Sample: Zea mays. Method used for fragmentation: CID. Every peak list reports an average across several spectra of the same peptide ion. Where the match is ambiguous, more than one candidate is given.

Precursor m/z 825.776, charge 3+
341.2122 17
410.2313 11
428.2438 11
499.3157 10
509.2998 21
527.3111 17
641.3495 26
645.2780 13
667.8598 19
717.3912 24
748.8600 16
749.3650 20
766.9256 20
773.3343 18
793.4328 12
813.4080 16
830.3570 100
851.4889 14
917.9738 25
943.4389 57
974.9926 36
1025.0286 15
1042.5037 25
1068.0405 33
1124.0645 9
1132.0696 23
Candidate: VLQSVNPIKPEEVVLGQYDGYK (prob. 0.99)
Chemical formula: C113H179N27O35; Monoisotopic mass: 2474.3057 Da; Matched intensity: 91%; Residues whose order the peaks leave open: V1-L2, P7-I8, P10-E12, Y18-K22
Fragment assignments: y7 = 830.3570 | y8 = 943.4389 | y17 2+ = 974.9926 | y19 2+ = 1068.0405 | b6 = 641.3495 | y16 2+ = 917.9738 | y9 = 1042.5037 | b13 2+ = 717.3912 | y20 2+ = 1132.0696 | b5-H2O = 509.2998 | b14 2+ = 766.9256 | y13 2+ isotope = 749.3650 | b12 2+ = 667.8598 | y6 = 773.3343 | b5 = 527.3111 | b3 = 341.2122 | y13 2+ = 748.8600 | b8 = 851.4889 | y5 = 645.2780 | b4 = 428.2438 | b4-H2O = 410.2313 | a5 = 499.3157